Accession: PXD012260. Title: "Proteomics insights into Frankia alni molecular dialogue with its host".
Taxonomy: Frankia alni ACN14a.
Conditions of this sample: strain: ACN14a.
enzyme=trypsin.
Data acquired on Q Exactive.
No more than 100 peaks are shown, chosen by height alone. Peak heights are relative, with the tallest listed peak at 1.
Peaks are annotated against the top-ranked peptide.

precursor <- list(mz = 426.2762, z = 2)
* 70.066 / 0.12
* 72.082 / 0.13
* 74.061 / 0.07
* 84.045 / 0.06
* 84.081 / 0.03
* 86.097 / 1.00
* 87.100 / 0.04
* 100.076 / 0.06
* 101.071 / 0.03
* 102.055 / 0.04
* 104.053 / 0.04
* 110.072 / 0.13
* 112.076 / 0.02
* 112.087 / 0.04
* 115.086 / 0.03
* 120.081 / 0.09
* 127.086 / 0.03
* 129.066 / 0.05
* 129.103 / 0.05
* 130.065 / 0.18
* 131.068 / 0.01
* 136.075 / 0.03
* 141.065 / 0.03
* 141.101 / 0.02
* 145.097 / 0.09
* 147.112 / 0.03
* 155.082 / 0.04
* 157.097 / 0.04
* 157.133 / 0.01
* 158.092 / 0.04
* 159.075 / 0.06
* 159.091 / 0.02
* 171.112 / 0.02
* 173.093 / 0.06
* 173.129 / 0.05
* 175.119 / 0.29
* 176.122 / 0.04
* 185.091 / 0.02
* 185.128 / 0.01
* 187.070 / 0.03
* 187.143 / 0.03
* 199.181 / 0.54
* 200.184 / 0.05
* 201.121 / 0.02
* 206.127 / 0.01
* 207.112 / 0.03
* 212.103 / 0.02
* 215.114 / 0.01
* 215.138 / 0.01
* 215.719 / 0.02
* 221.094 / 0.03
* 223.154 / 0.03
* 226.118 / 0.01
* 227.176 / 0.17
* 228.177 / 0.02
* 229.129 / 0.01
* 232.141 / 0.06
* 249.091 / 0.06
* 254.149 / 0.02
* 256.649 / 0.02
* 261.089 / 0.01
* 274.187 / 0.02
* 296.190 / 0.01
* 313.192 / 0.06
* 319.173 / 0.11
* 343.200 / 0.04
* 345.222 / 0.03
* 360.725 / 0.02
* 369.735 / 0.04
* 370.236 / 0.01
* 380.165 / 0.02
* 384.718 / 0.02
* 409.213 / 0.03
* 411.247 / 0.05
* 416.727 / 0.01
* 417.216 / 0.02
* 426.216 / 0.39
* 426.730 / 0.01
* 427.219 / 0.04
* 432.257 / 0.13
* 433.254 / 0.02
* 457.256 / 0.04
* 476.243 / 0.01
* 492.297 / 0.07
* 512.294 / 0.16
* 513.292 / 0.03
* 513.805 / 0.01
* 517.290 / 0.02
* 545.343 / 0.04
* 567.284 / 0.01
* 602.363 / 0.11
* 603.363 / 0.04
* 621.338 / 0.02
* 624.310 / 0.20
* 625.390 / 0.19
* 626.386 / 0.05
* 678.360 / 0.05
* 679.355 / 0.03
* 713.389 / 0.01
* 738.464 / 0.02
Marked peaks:
| m/z | ion |
|---|---|
| 175.119 | y1 |
| 274.187 | y2 |
| 411.247 | y3 |
| 512.294 | y4 |
| 256.649 | y4++ |
| 313.192 | y5++ |
| 738.464 | y6 |
| 369.735 | y6++ |
| 227.176 | b2 |
| 158.092 | y1-NH3 |
| 360.725 | y6-H2O++ |
| 199.181 | a2 |
| 187.143 | int LT-CO |
| 215.138 | int LT |
| 72.082 | immonium V |
| 74.061 | immonium T |
| 86.097 | immonium L/I |
| 110.072 | immonium H |
| 112.087 | immonium R-NH3 |
| 87.100 | immonium L/I isotope |
| 176.122 | y1 isotope |
| 200.184 | a2 isotope |
| 228.177 | b2 isotope |
| 370.236 | y6++ isotope |
ID: LLLTHVR
Probability correct: 0.99
PTMs: none | Calculated mass: 850.5389 Da | Precursor mass error: -1.2 ppm | Protein: 2-C-methyl-D-erythritol 4-phosphate cytidylyltransferase (FRAAL6243, Q0RCF9)